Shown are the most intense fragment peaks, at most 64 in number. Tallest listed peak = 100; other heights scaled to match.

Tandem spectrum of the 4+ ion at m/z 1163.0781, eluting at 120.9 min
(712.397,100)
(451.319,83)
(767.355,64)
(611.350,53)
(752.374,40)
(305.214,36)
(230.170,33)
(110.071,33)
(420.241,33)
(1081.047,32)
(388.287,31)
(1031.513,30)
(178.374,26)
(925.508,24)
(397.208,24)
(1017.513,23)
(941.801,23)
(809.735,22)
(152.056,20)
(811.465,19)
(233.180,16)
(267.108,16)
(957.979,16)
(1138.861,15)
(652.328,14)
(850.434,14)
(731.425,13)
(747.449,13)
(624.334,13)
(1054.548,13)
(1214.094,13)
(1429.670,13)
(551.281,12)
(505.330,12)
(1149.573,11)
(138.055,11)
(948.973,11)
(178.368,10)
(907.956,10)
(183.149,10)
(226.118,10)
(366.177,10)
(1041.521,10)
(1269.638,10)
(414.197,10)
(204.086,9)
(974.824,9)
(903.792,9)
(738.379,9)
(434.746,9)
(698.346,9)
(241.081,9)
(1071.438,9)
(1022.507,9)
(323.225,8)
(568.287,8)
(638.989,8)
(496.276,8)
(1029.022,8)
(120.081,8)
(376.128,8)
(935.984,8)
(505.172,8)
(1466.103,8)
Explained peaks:
imm H: 110.071
imm F: 120.081
internal HE: 267.108
whole tag: 305.214
internal VHE: 366.177
internal C[Carbamidomethyl]SQ: 376.128
internal PLAD: 397.208
internal ADVQ: 414.197
b(1): 420.241
y(1): 451.319
internal PLADV: 496.276
internal C[Carbamidomethyl]SQE: 505.172
b(2): 551.281
y(2): 611.350
a(3): 624.334
b(3): 652.328
y(3): 712.397
b(8)++: 752.374
b(4): 767.355
b(16)+++: 809.735
y(4): 811.465
b(10)++: 850.434
y(5): 925.508
b(20)+++: 941.801
b(12)-H2O++: 948.973
b(12)++: 957.979
b(21)+++: 974.824
b(22)+++: 1017.513
b(13)-H2O++: 1022.507
b(13)++: 1031.513
y(6): 1054.548
b(7): 1071.438
b(14)++: 1081.047
b(15)++: 1149.573
b(16)++: 1214.094
y(8): 1269.638
y(9): 1429.670
Top candidate: [TMTpro]-DMTN[Deamidated]GSC[Carbamidomethyl]K[TMTpro]PVNTFVHEPLADVQAVC[Carbamidomethyl]SQENVTC[Carbamidomethyl]K[TMTpro]
Chance of being right: 99%
Molecular formula: C178[13C]21H321N47[15N]6O65S4
Monoisotopic mass: 4648.2852 Da
Share of listed intensity explained: 72%
Backbone bonds with an ion: 23 of 32
Observed mass: 4648.283 Da

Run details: Species of origin: Mus musculus. Mouse pancreas tissue from a KRAS G12D PanIN model was analysed to study the role of BCKDK and BCKDH complex loss in pancreatic neoplasia. Phosphopeptides were enriched and quantified with TMT 16-plex labelling. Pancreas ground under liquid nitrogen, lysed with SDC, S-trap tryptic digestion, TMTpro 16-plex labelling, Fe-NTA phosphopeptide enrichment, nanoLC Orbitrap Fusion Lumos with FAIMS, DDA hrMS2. Sample conditions: material: pancreas tissue; extract: phosphopeptide enrichment (Fe-NTA). Digestion: trypsin. Setup: Orbitrap Fusion Lumos, HCD.